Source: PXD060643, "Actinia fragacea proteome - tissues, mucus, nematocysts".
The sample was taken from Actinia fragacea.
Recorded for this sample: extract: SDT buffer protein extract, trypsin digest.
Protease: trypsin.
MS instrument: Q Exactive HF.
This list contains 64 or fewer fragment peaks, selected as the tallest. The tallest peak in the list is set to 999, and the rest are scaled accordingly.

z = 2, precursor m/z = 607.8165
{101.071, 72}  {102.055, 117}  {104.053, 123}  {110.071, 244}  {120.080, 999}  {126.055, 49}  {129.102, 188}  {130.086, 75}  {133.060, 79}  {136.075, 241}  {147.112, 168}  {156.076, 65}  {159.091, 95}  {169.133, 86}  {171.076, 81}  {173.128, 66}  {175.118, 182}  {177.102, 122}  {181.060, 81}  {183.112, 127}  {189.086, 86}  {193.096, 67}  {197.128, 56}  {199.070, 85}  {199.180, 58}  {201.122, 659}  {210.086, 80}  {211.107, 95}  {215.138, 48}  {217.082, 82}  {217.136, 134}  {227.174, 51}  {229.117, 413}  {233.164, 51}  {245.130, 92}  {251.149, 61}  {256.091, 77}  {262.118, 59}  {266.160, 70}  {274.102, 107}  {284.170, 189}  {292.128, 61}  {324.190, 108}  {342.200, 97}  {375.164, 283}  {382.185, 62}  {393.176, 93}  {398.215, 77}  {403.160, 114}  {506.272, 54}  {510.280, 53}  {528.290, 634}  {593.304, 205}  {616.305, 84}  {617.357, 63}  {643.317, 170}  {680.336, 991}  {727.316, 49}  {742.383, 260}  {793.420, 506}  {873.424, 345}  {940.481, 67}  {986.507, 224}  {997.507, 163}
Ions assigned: 102.055 a1, 104.053 immonium M, 110.071 immonium H, 120.080 immonium F, 129.102 y1-H2O, 130.086 y1-NH3, 147.112 y1, 201.122 a2, 211.107 b2-H2O, 217.136 internal IM-CO, 229.117 b2, 245.130 internal IM, 266.160 y2-H2O, 284.170 y2, 324.190 b3-H2O, 342.200 b3, 382.185 internal PFH, 510.280 y4-H2O, 528.290 y4, 643.317 y5, 742.383 y6, 873.424 y7, 986.507 y8
Best candidate: EVIMVDPFHK
Chance of being right: 0.99
Precursor error: +1.6 ppm; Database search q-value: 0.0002; Protein match: Ribosomal protein L15 (LOC116306391, A0A6P8J417); Position in protein: 163-172; Precursor neutral mass: 1213.618 Da; Residues whose order the peaks leave open: E1-V2, P7-F8